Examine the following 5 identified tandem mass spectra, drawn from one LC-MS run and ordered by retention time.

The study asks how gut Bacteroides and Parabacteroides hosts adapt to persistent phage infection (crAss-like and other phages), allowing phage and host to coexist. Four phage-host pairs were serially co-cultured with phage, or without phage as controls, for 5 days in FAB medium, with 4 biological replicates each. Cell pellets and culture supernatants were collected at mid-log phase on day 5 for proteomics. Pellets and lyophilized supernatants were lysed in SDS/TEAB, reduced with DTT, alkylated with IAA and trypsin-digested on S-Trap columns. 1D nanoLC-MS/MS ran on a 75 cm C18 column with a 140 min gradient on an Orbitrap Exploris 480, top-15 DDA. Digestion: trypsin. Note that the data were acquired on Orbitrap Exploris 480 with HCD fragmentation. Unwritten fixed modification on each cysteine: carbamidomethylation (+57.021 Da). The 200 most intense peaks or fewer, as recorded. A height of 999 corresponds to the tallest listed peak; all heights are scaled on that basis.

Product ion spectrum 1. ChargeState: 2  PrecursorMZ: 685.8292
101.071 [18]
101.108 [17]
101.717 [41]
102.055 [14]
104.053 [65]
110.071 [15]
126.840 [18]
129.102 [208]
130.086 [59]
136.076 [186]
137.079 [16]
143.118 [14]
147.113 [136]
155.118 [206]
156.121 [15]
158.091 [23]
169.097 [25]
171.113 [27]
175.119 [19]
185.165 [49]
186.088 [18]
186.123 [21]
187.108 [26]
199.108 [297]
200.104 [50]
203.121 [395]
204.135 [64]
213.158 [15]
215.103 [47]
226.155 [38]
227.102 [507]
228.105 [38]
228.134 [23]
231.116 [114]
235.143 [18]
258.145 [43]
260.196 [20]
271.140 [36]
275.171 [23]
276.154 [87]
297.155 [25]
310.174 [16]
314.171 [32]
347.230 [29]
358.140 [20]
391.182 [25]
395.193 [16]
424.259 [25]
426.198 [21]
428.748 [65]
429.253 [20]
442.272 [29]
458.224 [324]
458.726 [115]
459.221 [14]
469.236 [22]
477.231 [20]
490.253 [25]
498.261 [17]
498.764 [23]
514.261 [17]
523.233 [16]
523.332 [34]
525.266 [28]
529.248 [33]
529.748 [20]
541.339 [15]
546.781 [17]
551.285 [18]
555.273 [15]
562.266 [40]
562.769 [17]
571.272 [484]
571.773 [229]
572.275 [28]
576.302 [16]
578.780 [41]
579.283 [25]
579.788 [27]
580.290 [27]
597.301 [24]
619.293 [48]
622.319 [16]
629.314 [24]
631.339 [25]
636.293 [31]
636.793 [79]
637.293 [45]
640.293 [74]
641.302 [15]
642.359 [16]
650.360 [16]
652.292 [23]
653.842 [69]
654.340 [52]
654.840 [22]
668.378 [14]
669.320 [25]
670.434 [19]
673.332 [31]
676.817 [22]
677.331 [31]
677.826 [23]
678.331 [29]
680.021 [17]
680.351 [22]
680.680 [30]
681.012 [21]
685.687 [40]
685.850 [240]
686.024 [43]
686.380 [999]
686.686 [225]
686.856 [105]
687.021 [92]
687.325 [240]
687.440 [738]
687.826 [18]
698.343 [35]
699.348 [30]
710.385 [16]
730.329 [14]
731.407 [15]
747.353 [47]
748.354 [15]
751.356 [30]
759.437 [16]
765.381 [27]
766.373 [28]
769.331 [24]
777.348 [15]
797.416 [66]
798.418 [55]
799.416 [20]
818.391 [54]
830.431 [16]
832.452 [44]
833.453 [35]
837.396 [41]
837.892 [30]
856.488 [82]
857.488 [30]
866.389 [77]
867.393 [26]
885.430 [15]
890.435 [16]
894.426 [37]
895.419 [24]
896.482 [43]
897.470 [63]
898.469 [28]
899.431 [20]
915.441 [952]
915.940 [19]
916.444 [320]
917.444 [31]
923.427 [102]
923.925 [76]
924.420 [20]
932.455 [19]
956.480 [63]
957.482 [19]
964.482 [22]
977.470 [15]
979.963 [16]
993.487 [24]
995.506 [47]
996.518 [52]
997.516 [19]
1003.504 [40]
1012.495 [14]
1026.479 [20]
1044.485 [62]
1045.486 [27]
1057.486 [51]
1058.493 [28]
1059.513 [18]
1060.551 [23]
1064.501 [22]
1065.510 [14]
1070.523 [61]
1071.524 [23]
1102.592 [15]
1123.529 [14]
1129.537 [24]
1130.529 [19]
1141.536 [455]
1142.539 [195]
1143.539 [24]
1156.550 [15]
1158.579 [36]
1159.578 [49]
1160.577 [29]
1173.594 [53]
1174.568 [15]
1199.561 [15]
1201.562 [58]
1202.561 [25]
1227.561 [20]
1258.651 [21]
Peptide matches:
#1 VDVYEDKDM[Oxidation]LK: 0.90
Marked peaks: 101.11 (immonium K); 102.06 (immonium E); 104.05 (immonium M); 129.10 (y1-H2O); 130.09 (y1-NH3); 136.08 (immonium Y); 137.08 (immonium Y isotope); 147.11 (y1); 187.11 (a2); 215.10 (b2); 260.20 (y2); 314.17 (b3); 459.22 (b4-H2O); 477.23 (b4); 529.25 (y8^2+); 529.75 (y8^2+ isotope); 546.78 (y9-CH4SO^2+); 578.78 (y9^2+); 579.28 (y9^2+ isotope); 579.79 (y9^2+ 2nd isotope); 580.29 (y9^2+ 3rd isotope); 636.29 (y10^2+); 650.36 (y5); 676.82 (prec-H2O^2+); 765.38 (y6); 830.43 (y7-CH4SO); 894.43 (y7); 993.49 (y8-CH4SO); 1057.49 (y8); 1058.49 (y8 isotope); 1156.55 (y9)
Probably mixed in: KPTDGAAGVVYYTDKNVAGK, charge 3, m/z 685.36; its peaks: 204.14 (y2); 226.16 (b2); 275.17 (y3); 698.34 (b8); 731.41 (y7); 797.42 (b9); 832.45 (y8); 896.48 (b10); 1158.58 (y10)

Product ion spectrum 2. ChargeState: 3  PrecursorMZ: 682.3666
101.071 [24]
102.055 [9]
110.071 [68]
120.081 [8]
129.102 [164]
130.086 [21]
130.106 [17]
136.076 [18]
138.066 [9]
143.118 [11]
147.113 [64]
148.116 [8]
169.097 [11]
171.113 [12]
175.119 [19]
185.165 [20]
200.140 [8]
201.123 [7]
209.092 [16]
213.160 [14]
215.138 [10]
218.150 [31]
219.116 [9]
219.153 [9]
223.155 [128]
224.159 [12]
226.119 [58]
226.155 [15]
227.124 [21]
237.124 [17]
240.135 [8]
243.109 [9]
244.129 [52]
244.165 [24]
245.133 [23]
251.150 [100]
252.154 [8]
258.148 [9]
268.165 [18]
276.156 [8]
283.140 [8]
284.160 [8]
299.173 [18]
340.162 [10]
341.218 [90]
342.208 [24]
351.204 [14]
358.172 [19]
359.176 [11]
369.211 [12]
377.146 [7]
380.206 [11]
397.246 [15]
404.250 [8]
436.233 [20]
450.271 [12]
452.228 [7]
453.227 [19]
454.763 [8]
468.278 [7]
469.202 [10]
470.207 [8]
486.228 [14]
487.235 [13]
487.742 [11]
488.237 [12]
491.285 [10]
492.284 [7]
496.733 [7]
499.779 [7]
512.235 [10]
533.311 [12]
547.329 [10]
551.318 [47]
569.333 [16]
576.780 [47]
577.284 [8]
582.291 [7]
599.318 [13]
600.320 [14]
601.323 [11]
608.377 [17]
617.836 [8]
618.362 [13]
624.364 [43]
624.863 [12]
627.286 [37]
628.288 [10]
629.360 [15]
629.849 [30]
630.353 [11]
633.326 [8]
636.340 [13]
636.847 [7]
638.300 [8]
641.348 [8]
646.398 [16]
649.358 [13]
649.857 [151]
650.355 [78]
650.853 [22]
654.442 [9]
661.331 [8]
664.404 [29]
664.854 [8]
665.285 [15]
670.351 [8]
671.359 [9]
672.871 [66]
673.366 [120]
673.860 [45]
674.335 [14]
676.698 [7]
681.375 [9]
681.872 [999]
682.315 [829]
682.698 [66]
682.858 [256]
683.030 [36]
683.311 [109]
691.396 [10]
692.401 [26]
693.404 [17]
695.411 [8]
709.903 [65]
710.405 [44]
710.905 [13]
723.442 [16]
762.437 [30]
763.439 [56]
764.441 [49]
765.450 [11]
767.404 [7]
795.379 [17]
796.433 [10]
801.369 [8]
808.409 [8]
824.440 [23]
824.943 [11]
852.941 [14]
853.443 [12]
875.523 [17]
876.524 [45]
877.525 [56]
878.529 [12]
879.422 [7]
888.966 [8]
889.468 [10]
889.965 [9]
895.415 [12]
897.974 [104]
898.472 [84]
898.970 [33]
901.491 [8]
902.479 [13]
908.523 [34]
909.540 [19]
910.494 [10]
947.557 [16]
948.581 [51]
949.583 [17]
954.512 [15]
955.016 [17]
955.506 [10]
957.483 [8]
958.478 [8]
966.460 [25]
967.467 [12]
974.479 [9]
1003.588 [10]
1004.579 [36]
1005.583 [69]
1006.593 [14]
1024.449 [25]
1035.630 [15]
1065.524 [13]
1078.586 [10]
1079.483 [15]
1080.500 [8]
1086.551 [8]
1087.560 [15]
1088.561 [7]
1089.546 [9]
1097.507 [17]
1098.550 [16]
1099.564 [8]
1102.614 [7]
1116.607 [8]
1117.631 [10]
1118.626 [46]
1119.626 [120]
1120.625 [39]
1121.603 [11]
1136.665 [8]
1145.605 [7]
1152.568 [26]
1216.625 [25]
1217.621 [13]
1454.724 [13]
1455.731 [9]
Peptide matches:
#1 HIFGGDPANTSPKPITAPPK: 0.99
Marked peaks: 110.07 (immonium H); 120.08 (immonium F); 129.10 (y1-H2O); 130.09 (y1-NH3); 130.11 (y1-H2O isotope); 147.11 (y1); 148.12 (y1 isotope); 171.11 (y3^2+); 219.12 (b4-H2O^2+); 223.16 (a2); 224.16 (a2 isotope); 226.16 (y2-H2O); 244.17 (y2); 251.15 (b2); 252.15 (b2 isotope); 283.14 (int. PAN); 341.22 (y3); 377.15 (int. FGGD); 380.21 (b3-H2O); 496.73 (b10-H2O^2+); 608.38 (y6-H2O); 627.29 (b6); 628.29 (b6 isotope); 709.90 (y14^2+); 710.41 (y14^2+ isotope); 710.91 (y14^2+ 2nd isotope); 723.44 (y7); 795.38 (b8); 808.41 (b16-H2O^2+); 824.44 (y17^2+); 824.94 (y17^2+ isotope); 852.94 (b17^2+); 853.44 (b17^2+ isotope); 888.97 (y18-H2O^2+); 889.47 (y18-NH3^2+); 889.97 (y18-NH3^2+ isotope); 897.97 (y18^2+); 898.47 (y18^2+ isotope); 898.97 (y18^2+ 2nd isotope); 948.58 (y9); 949.58 (y9 isotope); 954.51 (y19^2+); 955.02 (y19^2+ isotope); 1035.63 (y10); 1079.48 (b11-H2O); 1097.51 (b11); 1136.67 (y11)
Probably mixed in: DKNGAIASLSSVAK, charge 2, m/z 680.88; its peaks: 218.15 (y2); 244.13 (b2); 358.17 (b3); 404.25 (y4); 486.23 (b5); 491.29 (y5); 599.32 (b6); 670.35 (b7); 691.40 (y7); 762.44 (y8); 875.52 (y9)

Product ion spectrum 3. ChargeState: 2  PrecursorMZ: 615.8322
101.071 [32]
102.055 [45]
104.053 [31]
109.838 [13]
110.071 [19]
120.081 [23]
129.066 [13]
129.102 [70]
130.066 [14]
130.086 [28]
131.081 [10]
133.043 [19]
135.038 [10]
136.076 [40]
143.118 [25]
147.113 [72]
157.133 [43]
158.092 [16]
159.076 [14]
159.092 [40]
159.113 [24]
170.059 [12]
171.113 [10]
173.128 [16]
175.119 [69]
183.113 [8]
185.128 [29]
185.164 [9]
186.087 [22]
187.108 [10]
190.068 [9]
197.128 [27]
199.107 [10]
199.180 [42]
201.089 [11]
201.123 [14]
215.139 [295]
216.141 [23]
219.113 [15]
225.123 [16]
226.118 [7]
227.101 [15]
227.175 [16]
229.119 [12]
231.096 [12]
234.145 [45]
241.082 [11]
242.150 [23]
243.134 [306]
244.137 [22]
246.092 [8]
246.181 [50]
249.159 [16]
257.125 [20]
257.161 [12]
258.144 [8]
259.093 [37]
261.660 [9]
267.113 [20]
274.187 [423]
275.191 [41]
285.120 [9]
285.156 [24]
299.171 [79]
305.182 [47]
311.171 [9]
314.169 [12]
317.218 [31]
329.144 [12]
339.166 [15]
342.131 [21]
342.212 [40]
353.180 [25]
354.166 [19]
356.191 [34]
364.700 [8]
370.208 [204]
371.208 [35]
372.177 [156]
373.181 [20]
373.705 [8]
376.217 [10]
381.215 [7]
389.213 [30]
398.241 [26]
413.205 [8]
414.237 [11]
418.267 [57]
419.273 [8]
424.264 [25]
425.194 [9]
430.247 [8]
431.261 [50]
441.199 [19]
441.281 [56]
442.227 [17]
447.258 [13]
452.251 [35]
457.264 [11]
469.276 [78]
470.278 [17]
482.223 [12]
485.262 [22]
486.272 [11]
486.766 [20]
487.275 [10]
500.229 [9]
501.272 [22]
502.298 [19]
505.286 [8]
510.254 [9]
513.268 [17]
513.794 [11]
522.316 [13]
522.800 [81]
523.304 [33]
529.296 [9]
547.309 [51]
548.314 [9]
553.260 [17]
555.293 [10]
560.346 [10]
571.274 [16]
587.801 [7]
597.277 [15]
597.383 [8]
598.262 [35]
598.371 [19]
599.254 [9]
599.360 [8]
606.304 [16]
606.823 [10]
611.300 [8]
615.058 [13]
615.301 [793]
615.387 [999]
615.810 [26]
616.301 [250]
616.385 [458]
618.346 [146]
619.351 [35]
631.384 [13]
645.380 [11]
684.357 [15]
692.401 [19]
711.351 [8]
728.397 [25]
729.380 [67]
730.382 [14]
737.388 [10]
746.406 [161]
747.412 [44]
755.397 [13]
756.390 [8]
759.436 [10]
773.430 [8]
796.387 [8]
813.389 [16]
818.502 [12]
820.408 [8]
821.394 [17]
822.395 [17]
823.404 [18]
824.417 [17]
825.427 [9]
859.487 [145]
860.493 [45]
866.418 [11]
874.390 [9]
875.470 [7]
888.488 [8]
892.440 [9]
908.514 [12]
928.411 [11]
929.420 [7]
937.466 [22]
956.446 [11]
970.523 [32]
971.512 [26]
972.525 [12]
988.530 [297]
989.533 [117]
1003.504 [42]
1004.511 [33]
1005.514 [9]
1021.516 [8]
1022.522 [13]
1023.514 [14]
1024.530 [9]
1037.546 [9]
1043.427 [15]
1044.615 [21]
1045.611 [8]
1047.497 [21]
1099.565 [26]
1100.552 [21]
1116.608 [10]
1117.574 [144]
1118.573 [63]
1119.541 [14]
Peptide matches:
#1 IEELQAELASK: 0.99
Marked peaks: 101.07 (immonium Q); 102.06 (immonium E); 129.10 (y1-H2O); 130.09 (y1-NH3); 131.08 (int. AS-CO); 147.11 (y1); 157.13 (int. LA-CO); 159.08 (int. AS); 185.13 (int. LA); 201.09 (int. AE); 215.14 (a2); 216.14 (a2 isotope); 225.12 (b2-H2O); 231.10 (int. EE-CO); 234.15 (y2); 241.08 (int. EE-H2O); 242.15 (int. LQ); 243.13 (b2); 244.14 (b2 isotope); 259.09 (int. EE); 305.18 (y3); 314.17 (int. AEL); 329.14 (int. QAE); 354.17 (b3-H2O); 364.70 (y7-H2O^2+); 372.18 (b3); 373.18 (b3 isotope); 373.71 (y7^2+); 418.27 (y4); 419.27 (y4 isotope); 430.25 (y8^2+); 442.23 (int. ELQA); 457.26 (a4); 485.26 (b4); 529.30 (y5-H2O); 547.31 (y5); 548.31 (y5 isotope); 606.82 (prec-H2O^2+); 618.35 (y6); 619.35 (y6 isotope); 684.36 (b6); 728.40 (y7-H2O); 729.38 (y7-NH3); 730.38 (y7-NH3 isotope); 746.41 (y7); 747.41 (y7 isotope); 859.49 (y8); 860.49 (y8 isotope); 970.52 (y9-H2O); 971.51 (y9-NH3); 988.53 (y9); 989.53 (y9 isotope); 1099.57 (y10-H2O); 1100.55 (y10-NH3); 1117.57 (y10); 1118.57 (y10 isotope)

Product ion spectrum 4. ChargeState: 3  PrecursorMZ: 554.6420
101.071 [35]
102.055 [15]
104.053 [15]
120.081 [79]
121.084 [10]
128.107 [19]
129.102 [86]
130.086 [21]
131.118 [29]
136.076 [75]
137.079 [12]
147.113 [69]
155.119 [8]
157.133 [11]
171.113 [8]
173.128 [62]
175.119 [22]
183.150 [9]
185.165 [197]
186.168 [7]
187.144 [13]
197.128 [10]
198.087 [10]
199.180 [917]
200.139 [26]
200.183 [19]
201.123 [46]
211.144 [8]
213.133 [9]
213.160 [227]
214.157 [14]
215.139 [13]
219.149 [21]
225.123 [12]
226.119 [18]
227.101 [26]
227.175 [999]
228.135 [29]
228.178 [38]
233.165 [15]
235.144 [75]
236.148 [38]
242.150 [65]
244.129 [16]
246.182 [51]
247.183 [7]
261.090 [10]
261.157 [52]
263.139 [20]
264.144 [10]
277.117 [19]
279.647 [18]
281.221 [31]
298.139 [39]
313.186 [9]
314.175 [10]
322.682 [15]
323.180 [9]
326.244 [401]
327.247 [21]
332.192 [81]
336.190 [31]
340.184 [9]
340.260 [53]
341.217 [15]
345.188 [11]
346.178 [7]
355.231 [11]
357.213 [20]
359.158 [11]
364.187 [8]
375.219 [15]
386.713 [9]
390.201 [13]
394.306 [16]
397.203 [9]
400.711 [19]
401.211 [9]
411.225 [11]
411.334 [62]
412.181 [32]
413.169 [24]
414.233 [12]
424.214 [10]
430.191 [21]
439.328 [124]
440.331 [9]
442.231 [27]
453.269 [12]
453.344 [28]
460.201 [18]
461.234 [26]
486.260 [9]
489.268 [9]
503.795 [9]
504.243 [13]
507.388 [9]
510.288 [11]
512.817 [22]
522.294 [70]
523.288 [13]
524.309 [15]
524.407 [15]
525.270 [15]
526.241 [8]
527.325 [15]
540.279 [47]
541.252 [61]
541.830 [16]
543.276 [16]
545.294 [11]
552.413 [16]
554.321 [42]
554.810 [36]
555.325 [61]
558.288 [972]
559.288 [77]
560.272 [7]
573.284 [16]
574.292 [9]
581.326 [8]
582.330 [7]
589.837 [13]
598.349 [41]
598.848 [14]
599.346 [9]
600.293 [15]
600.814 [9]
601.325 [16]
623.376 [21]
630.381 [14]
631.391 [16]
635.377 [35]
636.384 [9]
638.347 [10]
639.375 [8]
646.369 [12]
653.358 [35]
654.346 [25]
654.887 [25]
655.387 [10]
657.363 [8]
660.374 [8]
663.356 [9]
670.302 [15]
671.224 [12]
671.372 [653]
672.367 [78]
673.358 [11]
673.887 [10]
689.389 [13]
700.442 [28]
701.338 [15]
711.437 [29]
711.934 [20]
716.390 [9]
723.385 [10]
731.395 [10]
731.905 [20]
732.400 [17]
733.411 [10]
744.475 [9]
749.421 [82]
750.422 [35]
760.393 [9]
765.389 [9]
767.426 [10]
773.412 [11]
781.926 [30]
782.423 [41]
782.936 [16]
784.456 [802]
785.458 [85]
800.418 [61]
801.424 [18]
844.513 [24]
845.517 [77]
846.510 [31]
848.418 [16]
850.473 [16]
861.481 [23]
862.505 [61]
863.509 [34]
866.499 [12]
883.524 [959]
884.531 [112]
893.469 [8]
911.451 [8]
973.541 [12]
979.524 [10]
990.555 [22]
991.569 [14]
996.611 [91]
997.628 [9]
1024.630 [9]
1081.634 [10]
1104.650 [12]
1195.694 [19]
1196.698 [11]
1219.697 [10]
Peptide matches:
#1 VTDKDIQINIFEVK: 0.90
Marked peaks: 101.07 (immonium Q); 102.06 (immonium E); 120.08 (immonium F); 121.08 (immonium F isotope); 129.10 (y1-H2O); 130.09 (y1-NH3); 147.11 (y1); 173.13 (a2); 201.12 (b2); 246.18 (y2); 247.18 (y2 isotope); 298.14 (b3-H2O); 357.21 (y3-H2O); 375.22 (y3); 400.71 (b7^2+); 401.21 (b7^2+ isotope); 522.29 (y4); 601.33 (y10-NH3^2+); 635.38 (y5); 636.38 (y5 isotope); 654.35 (b6-H2O); 673.89 (y11^2+); 731.40 (y12^2+); 749.42 (y6); 750.42 (y6 isotope); 773.41 (y13-NH3^2+); 781.93 (y13^2+); 782.42 (y13^2+ isotope); 800.42 (b7); 801.42 (b7 isotope); 862.51 (y7); 863.51 (y7 isotope); 973.54 (y8-NH3); 990.56 (y8)
Probably mixed in: LLVILPEANK, charge 2, m/z 555.35; its peaks: 227.18 (b2); 261.16 (y2); 326.24 (b3); 332.19 (y3); 439.33 (b4); 461.23 (y4); 552.41 (b5); 558.29 (y5); 671.37 (y6); 784.46 (y7); 883.52 (y8); 996.61 (y9)

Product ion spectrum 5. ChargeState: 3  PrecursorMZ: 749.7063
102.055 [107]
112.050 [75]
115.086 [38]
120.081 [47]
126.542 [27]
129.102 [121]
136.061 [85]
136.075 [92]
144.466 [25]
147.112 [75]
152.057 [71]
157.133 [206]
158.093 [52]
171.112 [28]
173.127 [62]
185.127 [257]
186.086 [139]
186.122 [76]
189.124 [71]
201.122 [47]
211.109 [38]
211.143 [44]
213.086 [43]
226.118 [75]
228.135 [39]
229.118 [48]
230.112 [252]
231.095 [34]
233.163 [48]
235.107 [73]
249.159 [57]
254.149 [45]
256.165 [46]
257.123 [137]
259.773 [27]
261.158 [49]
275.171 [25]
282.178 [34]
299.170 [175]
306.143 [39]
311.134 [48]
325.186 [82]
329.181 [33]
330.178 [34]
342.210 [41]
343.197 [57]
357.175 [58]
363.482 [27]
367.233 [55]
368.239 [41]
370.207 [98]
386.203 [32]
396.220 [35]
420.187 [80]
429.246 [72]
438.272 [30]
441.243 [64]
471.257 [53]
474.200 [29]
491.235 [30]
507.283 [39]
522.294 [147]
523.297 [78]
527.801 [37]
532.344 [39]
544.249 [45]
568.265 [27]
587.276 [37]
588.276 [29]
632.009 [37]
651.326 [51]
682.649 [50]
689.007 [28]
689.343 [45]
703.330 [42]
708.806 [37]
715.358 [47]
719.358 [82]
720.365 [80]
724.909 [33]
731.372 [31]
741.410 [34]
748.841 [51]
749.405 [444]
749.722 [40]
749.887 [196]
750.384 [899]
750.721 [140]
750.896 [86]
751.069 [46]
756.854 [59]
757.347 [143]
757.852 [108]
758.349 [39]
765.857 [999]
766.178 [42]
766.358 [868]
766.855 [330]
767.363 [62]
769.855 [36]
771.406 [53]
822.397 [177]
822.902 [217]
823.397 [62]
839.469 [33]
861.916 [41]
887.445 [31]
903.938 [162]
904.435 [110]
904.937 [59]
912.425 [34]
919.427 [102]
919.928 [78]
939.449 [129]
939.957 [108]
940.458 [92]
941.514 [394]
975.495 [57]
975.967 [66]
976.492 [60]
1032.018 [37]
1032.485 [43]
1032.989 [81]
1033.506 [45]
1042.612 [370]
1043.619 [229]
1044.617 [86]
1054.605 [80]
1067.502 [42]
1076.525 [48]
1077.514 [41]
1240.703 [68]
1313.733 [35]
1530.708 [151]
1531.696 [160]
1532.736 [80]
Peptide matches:
#1 LANAAYIPQNDNTNKTDQQK: 0.90
Marked peaks: 129.10 (y1-H2O); 136.08 (immonium Y); 147.11 (y1); 157.13 (a2); 185.13 (b2); 257.12 (int. ANA); 275.17 (y2); 299.17 (b3); 306.14 (int. AAY); 342.21 (a4); 370.21 (b4); 386.20 (y3-NH3); 420.19 (int. NAAY); 441.24 (b5); 587.28 (b6-NH3); 588.28 (b6-NH3 isotope); 756.85 (y13-H2O^2+); 757.35 (y13-NH3^2+); 757.85 (y13-NH3^2+ isotope); 758.35 (y13-NH3^2+ 2nd isotope); 765.86 (y13^2+); 766.36 (y13^2+ isotope); 766.86 (y13^2+ 2nd isotope); 767.36 (y13^2+ 3rd isotope); 822.40 (y14^2+); 822.90 (y14^2+ isotope); 823.40 (y14^2+ 2nd isotope); 903.94 (y15^2+); 904.44 (y15^2+ isotope); 904.94 (y15^2+ 2nd isotope); 939.45 (y16^2+); 939.96 (y16^2+ isotope); 940.46 (y16^2+ 2nd isotope); 1067.50 (y19^2+); 1076.53 (y9); 1530.71 (y13)